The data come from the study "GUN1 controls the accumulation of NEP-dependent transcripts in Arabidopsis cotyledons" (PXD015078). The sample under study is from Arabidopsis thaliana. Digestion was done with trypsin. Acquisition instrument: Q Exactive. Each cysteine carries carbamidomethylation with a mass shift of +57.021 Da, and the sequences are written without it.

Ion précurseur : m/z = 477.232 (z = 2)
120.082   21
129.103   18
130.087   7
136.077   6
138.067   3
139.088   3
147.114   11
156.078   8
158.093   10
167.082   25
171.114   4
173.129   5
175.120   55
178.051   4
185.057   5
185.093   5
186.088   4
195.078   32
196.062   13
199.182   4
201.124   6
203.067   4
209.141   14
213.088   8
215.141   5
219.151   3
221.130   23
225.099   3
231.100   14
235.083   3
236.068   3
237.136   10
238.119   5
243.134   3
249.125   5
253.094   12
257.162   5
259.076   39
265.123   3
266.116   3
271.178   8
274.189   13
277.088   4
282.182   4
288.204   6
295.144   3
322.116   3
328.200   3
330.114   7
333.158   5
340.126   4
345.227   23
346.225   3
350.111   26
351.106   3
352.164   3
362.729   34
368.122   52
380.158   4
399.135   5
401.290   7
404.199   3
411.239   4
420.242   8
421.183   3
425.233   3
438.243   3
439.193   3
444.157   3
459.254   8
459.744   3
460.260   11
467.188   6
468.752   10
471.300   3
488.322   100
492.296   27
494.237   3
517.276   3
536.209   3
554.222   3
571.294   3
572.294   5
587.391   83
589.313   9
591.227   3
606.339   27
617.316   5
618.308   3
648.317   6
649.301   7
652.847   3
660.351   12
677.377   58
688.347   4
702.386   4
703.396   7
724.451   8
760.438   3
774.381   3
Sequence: EM[Oxidation]ANFAVR
Estimated probability: 99%
Modifications: oxidation on M2; Molecular formula: C40H64N12O13S; Backbone bonds with an ion: 6 of 7; Precursor neutral mass: 952.449 Da; Order not shown by the fragments: E1-M2
Fragment assignments: 120.082 [immonium F], 158.093 [y1-NH3], 175.120 [y1], 213.088 [b2-CH4SO], 257.162 [y2-NH3], 259.076 [b2-H2O], 274.189 [y2], 277.088 [b2], 328.200 [y3-NH3], 330.114 [b3-H2O], 333.158 [internal-ANF], 345.227 [y3], 404.199 [y7-NH3++], 444.157 [b4-H2O], 492.296 [y4], 589.313 [y5-NH3], 591.227 [b5-H2O], 606.339 [y5], 660.351 [y6-NH3], 677.377 [y6]